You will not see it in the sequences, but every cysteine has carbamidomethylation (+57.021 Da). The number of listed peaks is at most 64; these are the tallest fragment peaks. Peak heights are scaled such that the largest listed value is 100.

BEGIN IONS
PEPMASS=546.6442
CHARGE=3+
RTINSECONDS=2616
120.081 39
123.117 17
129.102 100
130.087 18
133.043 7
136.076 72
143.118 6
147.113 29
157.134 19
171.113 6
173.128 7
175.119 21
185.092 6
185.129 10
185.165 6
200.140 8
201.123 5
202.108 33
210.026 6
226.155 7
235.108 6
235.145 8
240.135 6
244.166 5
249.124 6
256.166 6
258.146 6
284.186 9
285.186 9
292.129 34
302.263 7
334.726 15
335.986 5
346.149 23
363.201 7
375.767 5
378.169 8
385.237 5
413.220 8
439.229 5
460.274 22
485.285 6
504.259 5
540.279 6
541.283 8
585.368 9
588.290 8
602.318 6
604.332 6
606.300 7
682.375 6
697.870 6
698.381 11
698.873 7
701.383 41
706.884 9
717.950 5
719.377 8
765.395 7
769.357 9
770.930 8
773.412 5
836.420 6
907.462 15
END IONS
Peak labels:
129.102  y1-H2O
701.383  b6-H2O
120.081  Imm-F
147.113  y1
460.274  y7²⁺
130.087  y1-NH3
698.381  y11-NH3²⁺
706.884  y11²⁺
719.377  b6
770.930  y12²⁺
226.155  b2
258.146  y2-NH3
682.375  b11²⁺
697.870  y11-H2O²⁺
Potential peptides:
1. PKQIHDIRDFLQK, highly likely, 90%
Elemental formula: C74H120N22O20 | Calculated mass: 1636.9049 Da | Error: +3.6 ppm | Matched intensity: 37% | Bonds covered: 5 of 12 | Species: Ectocarpus siliculosus

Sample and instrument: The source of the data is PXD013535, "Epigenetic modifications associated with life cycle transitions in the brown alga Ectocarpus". The sample was taken from Ectocarpus siliculosus. Sample conditions: strain: Ec32; material: histones from isolated nuclei; extract: acid-extracted histones, SDS-PAGE gel band, protease digest. Protease used: trypsin. Which instrument and fragmentation? Q Exactive HF-X and HCD.